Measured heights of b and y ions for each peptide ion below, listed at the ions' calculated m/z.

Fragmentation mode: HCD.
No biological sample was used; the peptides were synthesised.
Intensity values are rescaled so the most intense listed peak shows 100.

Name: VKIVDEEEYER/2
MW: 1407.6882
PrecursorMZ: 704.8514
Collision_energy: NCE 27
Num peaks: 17
175.119 6 y1
228.171 35 b2
304.162 1 y2
341.255 24 b3
440.323 6 b4
467.225 5 y3
555.350 9 b5
596.267 4 y4
655.317 36 y10++
684.393 1 b6
725.310 7 y5
854.353 23 y6
969.380 46 y7
1068.448 74 y8
1181.532 100 y9
1234.584 1 b10
1309.627 1 y10

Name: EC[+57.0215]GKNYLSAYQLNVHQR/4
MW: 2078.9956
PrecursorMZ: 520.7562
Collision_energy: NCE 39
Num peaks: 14
175.119 68 y1
303.178 35 y2
383.720 9 y6++
440.236 60 y3
447.749 6 y7++
529.281 21 y8++
539.305 43 y4
564.799 7 y9++
608.315 7 y10++
653.348 94 y5
752.303 11 b6
766.432 100 y6
894.490 42 y7
1057.554 17 y8

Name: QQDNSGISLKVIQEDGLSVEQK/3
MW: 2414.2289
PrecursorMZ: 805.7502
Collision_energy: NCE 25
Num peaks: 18
147.113 9 y1
257.124 12 b2
275.171 8 y2
404.214 22 y3
590.314 13 y5
736.901 24 y13++
760.420 28 y7
836.959 100 y15++
875.447 34 y8
893.501 30 y16++
922.012 69 y17++
965.528 46 y18++
1004.490 47 y9
1022.550 13 y19++
1071.543 27 b10
1080.063 60 y20++
1132.548 44 y10
1245.632 25 y11

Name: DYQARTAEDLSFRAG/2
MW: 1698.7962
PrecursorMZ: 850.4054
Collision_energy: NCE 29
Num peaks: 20
279.098 3 b2
383.198 2 y7++
407.156 3 b3
478.193 2 b4
537.278 3 y5
634.294 4 b5
647.331 3 y12++
650.362 44 y6
711.360 2 y13++
765.389 6 y7
777.371 18 b13++
792.892 100 y14++
812.889 5 b14++
935.422 8 b8
965.469 5 y9
1050.449 32 b9
1066.516 8 y10
1163.533 3 b10
1250.565 3 b11
1397.633 2 b12

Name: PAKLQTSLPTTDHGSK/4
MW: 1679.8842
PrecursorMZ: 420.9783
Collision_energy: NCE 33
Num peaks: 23
147.113 24 y1
169.097 10 b2
214.616 11 y4++
234.145 8 y2
272.130 3 y5++
281.472 7 y8+++
291.166 25 y3
297.192 13 b3
322.654 8 y6++
363.711 15 b7++
373.177 6 y7++
410.276 4 b4
420.253 26 b8++
421.704 100 y8++
428.225 50 y4
478.246 3 y9++
538.335 7 b5
543.252 17 y5
644.300 45 y6
726.414 14 b7
745.348 47 y7
839.499 5 b8
842.400 41 y8

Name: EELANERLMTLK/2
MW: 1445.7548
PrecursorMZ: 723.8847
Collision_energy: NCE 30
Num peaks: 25
147.113 100 y1
259.092 77 b2
260.197 54 y2
361.245 39 y3
372.177 26 b3
443.214 15 b4
478.246 2 b8++
492.285 9 y4
502.781 11 y8++
538.300 21 y9++
543.766 6 b9++
594.290 14 b10++
594.842 90 y10++
605.369 7 y5
659.363 31 y11++
761.470 16 y6
842.400 11 b7
890.513 15 y7
955.484 15 b8
1004.556 55 y8
1075.593 56 y9
1086.525 34 b9
1187.573 53 b10
1188.677 36 y10
1300.657 61 b11

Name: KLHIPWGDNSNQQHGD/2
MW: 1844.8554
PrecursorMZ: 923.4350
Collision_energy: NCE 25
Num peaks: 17
242.186 2 b2
328.125 18 y3
379.245 16 b3
456.184 2 y4
492.329 100 b4
734.316 3 y13++
759.876 3 b13++
775.461 5 b6
785.317 2 y7
802.845 22 y14++
828.406 26 b14++
856.916 19 b15++
859.388 11 y15++
899.360 12 y8
947.510 7 b8
1071.409 6 y10
1354.541 64 y12

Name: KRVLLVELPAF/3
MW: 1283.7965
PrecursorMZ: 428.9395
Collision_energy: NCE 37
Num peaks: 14
166.086 100 y1
237.123 7 y2
285.203 2 b2
305.724 3 b5++
334.176 3 y3
355.258 5 b6++
384.272 1 b3
419.779 11 b7++
476.321 3 b8++
497.356 7 b4
610.440 24 b5
709.508 17 b6
838.551 81 b7
951.635 16 b8

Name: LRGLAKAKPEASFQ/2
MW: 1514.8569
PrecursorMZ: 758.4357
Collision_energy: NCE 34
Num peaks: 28
147.076 62 y1
270.192 10 b2
294.145 25 y2
327.214 3 b3
381.177 3 y3
419.785 16 b8++
440.298 5 b4
452.214 5 y4
468.311 7 b9++
511.335 11 b5
532.832 16 b10++
568.351 36 b11++
611.867 44 b12++
639.430 21 b6
678.309 36 y6
685.401 60 b13++
701.894 1 y13++
710.467 22 b7
806.404 8 y7
838.562 100 b8
877.441 4 y8
935.615 1 b9
1005.536 3 y9
1064.657 11 b10
1135.695 6 b11
1222.727 4 b12
1246.679 3 y12
1369.795 3 b13